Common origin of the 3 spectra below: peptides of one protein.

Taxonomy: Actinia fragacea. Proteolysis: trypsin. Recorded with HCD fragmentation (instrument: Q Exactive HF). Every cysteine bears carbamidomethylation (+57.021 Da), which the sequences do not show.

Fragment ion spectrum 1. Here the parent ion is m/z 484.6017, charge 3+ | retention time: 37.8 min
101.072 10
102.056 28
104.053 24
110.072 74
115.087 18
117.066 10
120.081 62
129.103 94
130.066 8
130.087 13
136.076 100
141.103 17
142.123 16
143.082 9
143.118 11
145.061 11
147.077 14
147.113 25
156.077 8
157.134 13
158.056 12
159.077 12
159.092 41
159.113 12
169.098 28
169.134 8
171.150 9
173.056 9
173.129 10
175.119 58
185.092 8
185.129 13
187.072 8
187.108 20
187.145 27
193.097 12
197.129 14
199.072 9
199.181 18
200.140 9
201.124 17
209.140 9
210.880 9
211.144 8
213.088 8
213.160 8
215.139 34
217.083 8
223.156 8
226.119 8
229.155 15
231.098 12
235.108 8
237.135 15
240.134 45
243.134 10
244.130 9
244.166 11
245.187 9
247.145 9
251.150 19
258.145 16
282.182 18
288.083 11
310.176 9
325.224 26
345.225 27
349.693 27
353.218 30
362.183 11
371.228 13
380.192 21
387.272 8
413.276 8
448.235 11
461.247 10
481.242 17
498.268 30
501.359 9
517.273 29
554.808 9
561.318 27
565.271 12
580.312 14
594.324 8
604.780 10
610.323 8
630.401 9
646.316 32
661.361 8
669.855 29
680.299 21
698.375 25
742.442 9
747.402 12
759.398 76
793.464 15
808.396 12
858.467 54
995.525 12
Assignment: LTELHVIEGDAVR 0.99
Assigned peaks:
| m/z | ion |
|---|---|
| 102.056 | imm E |
| 110.072 | imm H |
| 175.119 | y1 |
| 187.145 | a2 |
| 197.129 | b2-H2O |
| 215.139 | b2 |
| 345.225 | y3 |
| 362.183 | int(ELH-H2O) |
| 380.192 | int(ELH) |
| 481.242 | int(TELH) |
| 498.268 | y9++ |
| 517.273 | y5 |
| 554.808 | y10++ |
| 594.324 | b5 |
| 610.323 | y11-H2O++ |
| 646.316 | y6 |
| 669.855 | y12++ |
| 759.398 | y7 |
| 858.467 | y8 |
| 995.525 | y9 |

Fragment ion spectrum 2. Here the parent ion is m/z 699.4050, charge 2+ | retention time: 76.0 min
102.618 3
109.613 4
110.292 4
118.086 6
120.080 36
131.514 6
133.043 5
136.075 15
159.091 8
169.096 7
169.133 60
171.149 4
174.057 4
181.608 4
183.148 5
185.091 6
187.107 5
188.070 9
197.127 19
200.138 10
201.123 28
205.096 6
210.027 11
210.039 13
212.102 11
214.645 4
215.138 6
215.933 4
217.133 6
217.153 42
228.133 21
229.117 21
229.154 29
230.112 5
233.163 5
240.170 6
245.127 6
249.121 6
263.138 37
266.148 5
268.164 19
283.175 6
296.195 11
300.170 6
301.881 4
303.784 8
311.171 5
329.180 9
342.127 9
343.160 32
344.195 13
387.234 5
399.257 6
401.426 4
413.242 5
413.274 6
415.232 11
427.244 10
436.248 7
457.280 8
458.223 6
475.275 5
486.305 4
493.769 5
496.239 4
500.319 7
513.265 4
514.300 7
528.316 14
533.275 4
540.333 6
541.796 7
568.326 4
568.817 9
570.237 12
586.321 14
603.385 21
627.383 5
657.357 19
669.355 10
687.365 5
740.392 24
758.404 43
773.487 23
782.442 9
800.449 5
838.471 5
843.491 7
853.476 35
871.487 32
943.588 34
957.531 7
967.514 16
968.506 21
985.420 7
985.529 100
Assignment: APVFLETINPVVV 0.99
Assigned peaks:
| m/z | ion |
|---|---|
| 118.086 | y1 |
| 120.080 | imm F |
| 169.096 | b2 |
| 217.153 | y2 |
| 240.170 | a3 |
| 268.164 | b3 |
| 296.195 | int(PVV) |
| 311.171 | int(NPV) |
| 329.180 | int(TIN) |
| 344.195 | int(PVF) |
| 387.234 | a4 |
| 413.274 | y4 |
| 415.232 | b4 |
| 457.280 | int(PVFL) |
| 458.223 | int(ETIN) |
| 500.319 | a5 |
| 528.316 | b5 |
| 586.321 | int(PVFLE) |
| 657.357 | b6 |
| 687.365 | int(PVFLET) |
| 740.392 | b7-H2O |
| 758.404 | b7 |
| 843.491 | a8 |
| 853.476 | b8-H2O |
| 871.487 | b8 |
| 957.531 | a9 |
| 967.514 | b9-H2O |
| 968.506 | b9-NH3 |
| 985.529 | b9 |

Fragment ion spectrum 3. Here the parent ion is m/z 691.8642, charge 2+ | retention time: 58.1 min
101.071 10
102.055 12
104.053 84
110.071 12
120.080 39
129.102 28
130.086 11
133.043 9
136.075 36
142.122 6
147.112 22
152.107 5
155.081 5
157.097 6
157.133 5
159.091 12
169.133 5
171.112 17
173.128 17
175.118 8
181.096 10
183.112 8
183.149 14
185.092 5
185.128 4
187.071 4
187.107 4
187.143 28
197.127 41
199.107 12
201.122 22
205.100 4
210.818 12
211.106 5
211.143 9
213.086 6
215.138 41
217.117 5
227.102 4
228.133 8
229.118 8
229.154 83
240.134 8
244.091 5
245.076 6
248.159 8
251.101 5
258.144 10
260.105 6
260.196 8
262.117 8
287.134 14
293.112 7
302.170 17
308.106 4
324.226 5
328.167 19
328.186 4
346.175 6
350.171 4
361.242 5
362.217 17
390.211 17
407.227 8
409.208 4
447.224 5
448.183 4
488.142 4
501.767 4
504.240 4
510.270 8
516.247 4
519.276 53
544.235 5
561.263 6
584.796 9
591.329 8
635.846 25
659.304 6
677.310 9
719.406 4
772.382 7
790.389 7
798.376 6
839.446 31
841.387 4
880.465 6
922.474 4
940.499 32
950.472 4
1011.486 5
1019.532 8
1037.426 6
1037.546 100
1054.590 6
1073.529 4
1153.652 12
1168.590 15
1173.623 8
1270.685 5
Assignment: LTMPTFTTELTK 0.99
Assigned peaks:
| m/z | ion |
|---|---|
| 102.055 | imm E |
| 104.053 | imm M |
| 120.080 | imm F |
| 129.102 | y1-H2O |
| 130.086 | y1-NH3 |
| 147.112 | y1 |
| 171.112 | int(PT-CO) |
| 181.096 | int(PT-H2O) |
| 187.143 | a2 |
| 197.127 | b2-H2O |
| 199.107 | int(PT) |
| 215.138 | b2 |
| 248.159 | y2 |
| 328.167 | b3-H2O |
| 346.175 | b3 |
| 350.171 | int(TFT) |
| 361.242 | y3 |
| 447.224 | int(PTFT) |
| 510.270 | y9-H2O++ |
| 519.276 | y9++ |
| 584.796 | y10++ |
| 591.329 | y5 |
| 677.310 | int(PTFTTE) |
| 839.446 | y7 |
| 940.499 | y8 |
| 1019.532 | y9-H2O |
| 1037.546 | y9 |
| 1168.590 | y10 |

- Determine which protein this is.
  Titin-like isoform X3 (LOC116288075, A0A6P8HDK5, Actinia tenebrosa).